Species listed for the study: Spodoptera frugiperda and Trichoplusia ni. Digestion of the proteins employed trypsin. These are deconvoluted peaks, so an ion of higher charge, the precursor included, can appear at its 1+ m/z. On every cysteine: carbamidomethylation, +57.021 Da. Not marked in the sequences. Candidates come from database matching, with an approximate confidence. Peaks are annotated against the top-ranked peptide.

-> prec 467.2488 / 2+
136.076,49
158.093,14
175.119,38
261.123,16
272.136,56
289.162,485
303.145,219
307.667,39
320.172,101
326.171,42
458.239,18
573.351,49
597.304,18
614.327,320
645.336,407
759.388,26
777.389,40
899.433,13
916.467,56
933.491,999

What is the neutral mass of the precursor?
Neutral mass: 932.483 Da; formula: (m/z − 1.00728) × 2.

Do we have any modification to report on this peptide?
Nope.

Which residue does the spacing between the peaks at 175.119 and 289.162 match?
The gap amounts to 114.043; the matching residue is asparagine (N) at residue mass 114.043.

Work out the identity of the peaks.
{"prec": 933.491, "y2": 289.162, "b5": 645.336, "y5": 614.327, "b2-NH3": 303.145, "b2": 320.172, "y2-NH3": 272.136, "immonium Y": 136.076, "int PLD": 326.171, "y5 2+": 307.667, "y1": 175.119, "y5-NH3": 597.304, "prec-H2O 2+": 458.239, "y1-NH3": 158.093}

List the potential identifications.
YRPLDNR [95%]

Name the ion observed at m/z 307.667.
The ion y5 2+ gives the peak at m/z 307.667; it corresponds to the last 5 residues (PLDNR), charge 2+.

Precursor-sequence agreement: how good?
Computed m/z 467.2487, giving +0.2 ppm error.

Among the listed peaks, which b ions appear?
b2 and b5.

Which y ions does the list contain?
y1, y2 and y5.